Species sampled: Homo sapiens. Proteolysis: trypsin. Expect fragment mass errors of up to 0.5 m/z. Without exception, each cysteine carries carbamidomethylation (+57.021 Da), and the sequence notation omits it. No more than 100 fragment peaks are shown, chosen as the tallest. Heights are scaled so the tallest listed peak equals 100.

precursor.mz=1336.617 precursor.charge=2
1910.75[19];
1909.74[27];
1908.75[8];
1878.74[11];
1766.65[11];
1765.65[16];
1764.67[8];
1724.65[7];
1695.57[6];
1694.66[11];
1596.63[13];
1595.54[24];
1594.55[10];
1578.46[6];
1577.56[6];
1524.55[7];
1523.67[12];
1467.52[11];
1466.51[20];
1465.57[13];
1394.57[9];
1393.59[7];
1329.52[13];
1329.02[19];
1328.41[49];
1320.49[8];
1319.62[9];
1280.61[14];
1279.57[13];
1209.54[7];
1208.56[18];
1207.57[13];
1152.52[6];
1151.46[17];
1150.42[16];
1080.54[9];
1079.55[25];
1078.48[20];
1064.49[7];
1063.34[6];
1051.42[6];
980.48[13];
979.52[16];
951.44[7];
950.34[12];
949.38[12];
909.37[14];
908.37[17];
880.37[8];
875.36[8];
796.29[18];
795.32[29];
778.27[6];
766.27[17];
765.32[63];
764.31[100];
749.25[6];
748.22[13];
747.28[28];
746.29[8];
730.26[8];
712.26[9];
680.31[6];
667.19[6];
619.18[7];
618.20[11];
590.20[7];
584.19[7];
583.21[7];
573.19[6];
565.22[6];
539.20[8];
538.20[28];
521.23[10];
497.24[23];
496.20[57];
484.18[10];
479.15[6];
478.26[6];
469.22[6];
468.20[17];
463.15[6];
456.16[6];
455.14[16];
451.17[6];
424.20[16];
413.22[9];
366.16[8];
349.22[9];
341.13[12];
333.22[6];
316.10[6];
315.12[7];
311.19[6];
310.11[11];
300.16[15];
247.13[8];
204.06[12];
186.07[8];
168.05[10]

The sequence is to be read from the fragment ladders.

The precursor has m/z 1336.617 and charge 2+, which gives a neutral mass of 2671.219 Da.

y ions read from the C-terminal end; the starting point is water plus a proton (19.018):
y2 310.11: +291.09 = a gap that may be C(+57.02) + M, or K/Q + Y (this step gives no order)
y3 424.20: +114.09 = N
y4 538.20: +114.00 = N
y5 667.19: +128.99 = E
y6 764.31: +97.12 = P
y8 949.38: +185.07 = a gap that may be A + N, or G + K/Q (this step gives no order)
y9 1063.34: +113.96 = N
y10 1150.42: +87.08 = S
y11 1279.57: +129.15 = E
y12 1465.57: +186.00 = W
y13 1594.55: +128.98 = E
y15 1764.67: +170.12 = a gap that may be A + V, or G + L/I (this step gives no order)
Delta mass, final y ion to intact peptide (MH+): 907.56 = a gap, left open

The b ladder begins at 1.007 (a proton) and is read from the N-terminus:
b2 186.07: +185.06 = a gap that may be A + N, or G + K/Q (this step gives no order)
b3 333.22: +147.15 = F
b4 496.20: +162.98 = Y
b6 680.31: +184.11 = a gap that may be A + L/I, or P + S (this step gives no order)
b7 795.32: +115.01 = D
b8 908.37: +113.05 = L/I
b9 979.52: +71.15 = A
b10 1078.48: +98.96 = V
b11 1207.57: +129.09 = E
b12 1393.59: +186.02 = W
b(n) 1908.75: +515.16 = a gap, left open

Sequence with mass gaps: [gap 185.06]FY[gap 184.11]DLAVEWESN[gap 185.07]PENN[gap 291.09]. Each L may be isoleucine.

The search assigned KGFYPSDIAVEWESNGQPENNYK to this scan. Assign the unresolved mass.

The gap of 185.06 is KG, calculated 185.116.
The gap of 184.11 is PS, calculated 184.085.
The gap of 185.07 is GQ, calculated 185.080.
The gap of 291.09 is YK, calculated 291.158.
Calculated mass 2671.219 Da; observed 2671.219 Da.

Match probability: 99%
Marked peaks: b2-H2O at 168.05, b2 at 186.07, y2 at 310.11, b3-H2O at 315.12, b3 at 333.22, y3 at 424.20, a4 at 468.20, b4-H2O at 478.26, b4 at 496.20, b4 isotope at 497.24, y4-NH3 at 521.23, y4 at 538.20, y4 isotope at 539.20, a5 at 565.22, y5 at 667.19, b6 at 680.31, y6-H2O at 746.29, y6-NH3 at 747.28, y6-NH3 isotope at 748.22, y6 at 764.31, y6 isotope at 765.32, b7-NH3 at 778.27, b7 at 795.32, b7 isotope at 796.29, y7-NH3 at 875.36, a8 at 880.37, b8 at 908.37, y8 at 949.38, b9 at 979.52, y9 at 1063.34, b10 at 1078.48, y10 at 1150.42, b11 at 1207.57, y11 at 1279.57, prec-NH3^2+ at 1328.41, b12 at 1393.59, y12 at 1465.57, y13-NH3 at 1577.56, y13-NH3 isotope at 1578.46, y13 at 1594.55, y15 at 1764.67, b17 at 1908.75